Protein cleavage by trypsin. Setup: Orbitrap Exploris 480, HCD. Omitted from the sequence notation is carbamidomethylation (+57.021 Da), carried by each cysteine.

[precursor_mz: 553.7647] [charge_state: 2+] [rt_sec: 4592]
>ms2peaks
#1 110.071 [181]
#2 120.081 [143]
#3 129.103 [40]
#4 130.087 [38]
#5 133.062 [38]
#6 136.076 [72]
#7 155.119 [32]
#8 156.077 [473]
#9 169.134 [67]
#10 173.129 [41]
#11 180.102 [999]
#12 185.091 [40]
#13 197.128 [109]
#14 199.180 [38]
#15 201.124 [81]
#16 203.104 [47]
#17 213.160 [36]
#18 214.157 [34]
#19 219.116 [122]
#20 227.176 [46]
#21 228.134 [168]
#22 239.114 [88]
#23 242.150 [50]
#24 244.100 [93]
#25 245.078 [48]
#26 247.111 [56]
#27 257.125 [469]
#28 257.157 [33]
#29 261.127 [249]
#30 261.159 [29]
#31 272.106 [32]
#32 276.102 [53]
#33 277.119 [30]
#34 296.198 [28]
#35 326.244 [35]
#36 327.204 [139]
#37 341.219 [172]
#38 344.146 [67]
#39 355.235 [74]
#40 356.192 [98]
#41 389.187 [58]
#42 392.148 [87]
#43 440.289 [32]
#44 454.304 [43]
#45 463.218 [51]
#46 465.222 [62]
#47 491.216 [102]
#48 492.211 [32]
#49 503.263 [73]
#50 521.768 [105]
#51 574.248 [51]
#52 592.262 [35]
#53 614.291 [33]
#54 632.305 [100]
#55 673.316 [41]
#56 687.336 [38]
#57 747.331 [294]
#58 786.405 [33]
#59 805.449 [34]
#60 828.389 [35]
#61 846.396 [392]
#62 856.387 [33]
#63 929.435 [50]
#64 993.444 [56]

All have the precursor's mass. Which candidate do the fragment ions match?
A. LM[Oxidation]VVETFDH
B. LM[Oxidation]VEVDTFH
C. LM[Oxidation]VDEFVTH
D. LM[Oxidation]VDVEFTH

C; LM[Oxidation]VDEFVTH. The number of matched b and y ions is 5 for A, 5 for B, 9 for C and 7 for D.

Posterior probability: 99%
Peak labels: 156.08 is y(1), 257.13 is y(2), 356.19 is y(3), 503.26 is y(4), 632.31 is y(5), 747.33 is y(6), 846.40 is y(7), 993.44 is y(8), 261.13 is b(2), 239.11 is y(2)-H2O, 614.29 is y(5)-H2O, 828.39 is y(7)-H2O, 929.44 is y(8)-CH4SO, 197.13 is b(2)-CH4SO, 296.20 is b(3)-CH4SO, 687.34 is b(6)-CH4SO, 786.41 is b(7)-CH4SO, 521.77 is precursor-CH4SO(2+), 173.13 is VT-CO internal, 201.12 is VT internal, 219.12 is M[Oxidation]V-CO internal, 245.08 is DE internal, 247.11 is M[Oxidation]V internal, 277.12 is EF internal, 344.15 is VDE internal, 392.15 is DEF internal, 491.22 is VDEF internal, 110.07 is imm H, 120.08 is imm F